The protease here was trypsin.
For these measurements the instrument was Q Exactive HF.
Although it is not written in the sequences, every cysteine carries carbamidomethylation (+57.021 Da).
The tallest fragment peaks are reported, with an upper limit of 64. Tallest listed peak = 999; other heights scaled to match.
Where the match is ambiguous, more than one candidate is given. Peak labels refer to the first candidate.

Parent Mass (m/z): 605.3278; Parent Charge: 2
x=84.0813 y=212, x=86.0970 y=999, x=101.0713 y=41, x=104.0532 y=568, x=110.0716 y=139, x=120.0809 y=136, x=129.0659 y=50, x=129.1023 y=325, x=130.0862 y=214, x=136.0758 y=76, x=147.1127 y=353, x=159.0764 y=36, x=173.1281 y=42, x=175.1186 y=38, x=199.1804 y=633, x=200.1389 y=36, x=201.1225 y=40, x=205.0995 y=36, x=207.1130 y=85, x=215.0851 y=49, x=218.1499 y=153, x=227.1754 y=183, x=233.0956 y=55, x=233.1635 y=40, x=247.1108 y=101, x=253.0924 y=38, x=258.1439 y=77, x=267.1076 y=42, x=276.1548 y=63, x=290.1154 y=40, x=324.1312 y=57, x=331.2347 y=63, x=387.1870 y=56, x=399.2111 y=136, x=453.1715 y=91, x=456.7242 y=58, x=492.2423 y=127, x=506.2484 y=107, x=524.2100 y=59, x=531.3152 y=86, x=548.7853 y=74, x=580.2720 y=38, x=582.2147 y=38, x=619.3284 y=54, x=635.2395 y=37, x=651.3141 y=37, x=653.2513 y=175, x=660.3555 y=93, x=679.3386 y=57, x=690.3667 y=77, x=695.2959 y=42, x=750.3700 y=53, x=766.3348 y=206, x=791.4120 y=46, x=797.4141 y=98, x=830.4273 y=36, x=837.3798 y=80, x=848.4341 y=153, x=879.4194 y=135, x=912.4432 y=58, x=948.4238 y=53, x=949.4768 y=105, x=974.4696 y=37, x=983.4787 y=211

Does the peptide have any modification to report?
No, none to report.

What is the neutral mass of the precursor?
1208.641 Da, where the mass equals 2 times (m/z − 1.00728).

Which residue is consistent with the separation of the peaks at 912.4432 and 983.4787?
A residue mass of 71.0371, that of alanine (A), matches the observed gap of 71.0355.

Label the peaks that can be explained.
imm(K-NH3): 84.0813
imm(L/I): 86.0970
imm(H): 110.0716
y1-H2O: 129.1023
y1-NH3: 130.0862
y1: 147.1127
a2: 199.1804
y2-H2O: 200.1389
y2-NH3: 201.1225
y2: 218.1499
b2: 227.1754
internal-DH: 253.0924
internal-HE: 267.1076
internal-ADH: 324.1312
y3: 331.2347
y7 2+: 399.2111
internal-ADHE: 453.1715
y8 2+: 456.7242
y9 2+: 492.2423
y5: 531.3152
y10 2+: 548.7853
y6: 660.3555
b6: 679.3386
y7: 797.4141
b8: 879.4194
y8: 912.4432
y9: 983.4787

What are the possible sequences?
1. LIADHEAELAK	99%
Another precursor seems to contribute: AGMTGTALTEEK (2+, m/z 604.79): b2 129.0659, y2 276.1548, y4 506.2484, y5 619.3284, y6 690.3667, y7 791.4120, y8 848.4341, y9 949.4768